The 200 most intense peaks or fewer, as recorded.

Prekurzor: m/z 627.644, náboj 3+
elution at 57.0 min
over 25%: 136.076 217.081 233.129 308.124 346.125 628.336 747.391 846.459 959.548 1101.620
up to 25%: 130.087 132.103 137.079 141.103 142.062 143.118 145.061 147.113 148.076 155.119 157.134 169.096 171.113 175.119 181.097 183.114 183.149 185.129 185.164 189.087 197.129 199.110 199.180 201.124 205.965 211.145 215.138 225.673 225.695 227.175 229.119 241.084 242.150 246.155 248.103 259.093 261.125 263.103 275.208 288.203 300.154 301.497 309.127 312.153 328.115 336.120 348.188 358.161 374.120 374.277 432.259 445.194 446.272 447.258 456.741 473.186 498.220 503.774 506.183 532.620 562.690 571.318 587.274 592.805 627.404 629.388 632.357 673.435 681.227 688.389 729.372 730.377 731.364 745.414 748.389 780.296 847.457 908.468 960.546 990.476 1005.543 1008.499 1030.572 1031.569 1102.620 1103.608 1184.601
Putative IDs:
- [Carbamidomethyl]-DYSEEVAALVDEEVKK	65%
- D[Carbamidomethyl]YSEEVAALVDEEVKK	5%
Too few site-determining ions to place the modification firmly.
Observed mass: 1879.910 Da
Fragment annotation for the leading candidate: 130.087 = y1-NH3 | 136.076 = Imm-Y | 137.079 = Imm-Y isotope | 145.061 = a1 | 147.113 = y1 | 242.150 = internal VAA | 275.208 = y2 | 300.154 = internal EVA | 308.124 = a2 | 309.127 = a2 isotope | 328.115 = internal SEE-H2O | 336.120 = b2 | 346.125 = internal SEE | 358.161 = internal EEV | 374.120 = internal DEE | 374.277 = y3 | 445.194 = internal SEEV | 473.186 = internal VDEE | 632.357 = y5 | 681.227 = b5 | 729.372 = y6-H2O | 730.377 = y6-H2O isotope | 747.391 = y6 | 748.389 = y6 isotope | 780.296 = b6 | 846.459 = y7 | 847.457 = y7 isotope | 959.548 = y8 | 960.546 = y8 isotope | 1030.572 = y9 | 1031.569 = y9 isotope | 1101.620 = y10 | 1102.620 = y10 isotope

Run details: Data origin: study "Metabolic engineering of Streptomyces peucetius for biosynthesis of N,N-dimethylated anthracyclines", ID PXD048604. Origin (species): Streptomyces peucetius subsp. caesius. Enzyme used for proteolysis: trypsin. Data were collected with HCD fragmentation on Q Exactive HF.